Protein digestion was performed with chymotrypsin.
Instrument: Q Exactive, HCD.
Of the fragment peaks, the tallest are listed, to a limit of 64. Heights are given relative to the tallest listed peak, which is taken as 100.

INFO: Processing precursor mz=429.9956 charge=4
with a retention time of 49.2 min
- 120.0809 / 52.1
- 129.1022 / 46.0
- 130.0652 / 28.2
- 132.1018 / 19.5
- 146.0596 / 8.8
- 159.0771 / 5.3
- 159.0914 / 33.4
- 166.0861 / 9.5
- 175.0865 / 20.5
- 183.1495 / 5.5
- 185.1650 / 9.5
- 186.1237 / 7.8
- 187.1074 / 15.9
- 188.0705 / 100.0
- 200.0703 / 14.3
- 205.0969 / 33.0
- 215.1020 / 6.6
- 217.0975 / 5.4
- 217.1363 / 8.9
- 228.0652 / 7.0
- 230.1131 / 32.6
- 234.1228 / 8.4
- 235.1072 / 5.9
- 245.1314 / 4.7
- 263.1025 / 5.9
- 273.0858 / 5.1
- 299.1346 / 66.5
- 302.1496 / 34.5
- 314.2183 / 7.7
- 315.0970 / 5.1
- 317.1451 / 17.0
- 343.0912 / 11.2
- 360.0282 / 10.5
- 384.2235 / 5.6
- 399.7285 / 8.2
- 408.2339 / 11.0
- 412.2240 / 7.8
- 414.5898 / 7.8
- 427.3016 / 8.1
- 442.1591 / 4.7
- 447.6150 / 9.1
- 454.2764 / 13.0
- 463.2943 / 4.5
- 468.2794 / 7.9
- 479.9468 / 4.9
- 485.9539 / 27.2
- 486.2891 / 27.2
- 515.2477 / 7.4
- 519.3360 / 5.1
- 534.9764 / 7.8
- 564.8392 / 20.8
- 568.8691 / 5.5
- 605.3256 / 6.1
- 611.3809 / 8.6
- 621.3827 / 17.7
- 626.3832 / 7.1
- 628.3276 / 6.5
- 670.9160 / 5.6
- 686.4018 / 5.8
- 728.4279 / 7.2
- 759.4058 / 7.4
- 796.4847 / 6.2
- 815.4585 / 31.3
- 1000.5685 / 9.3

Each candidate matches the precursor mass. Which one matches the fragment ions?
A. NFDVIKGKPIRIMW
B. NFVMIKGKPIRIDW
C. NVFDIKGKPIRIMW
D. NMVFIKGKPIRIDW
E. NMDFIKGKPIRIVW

Choose A, NFDVIKGKPIRIMW.

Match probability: 99%
Peak annotations: F immonium at 120.08, W immonium at 159.09, y1+ at 205.10, y6+ at 815.46, y12+++ isotope at 486.29, y12+++ at 485.95, y9++ at 564.84, y10++ at 621.38, y6++ at 408.23, y8+ at 1000.57, y11+++ at 447.62, a2+ at 234.12, IKGK internal at 427.30, y10+++ at 414.59, y13+++ at 534.98, KGK internal at 314.22, y12++ at 728.43, y4+ at 605.33, y11++ at 670.92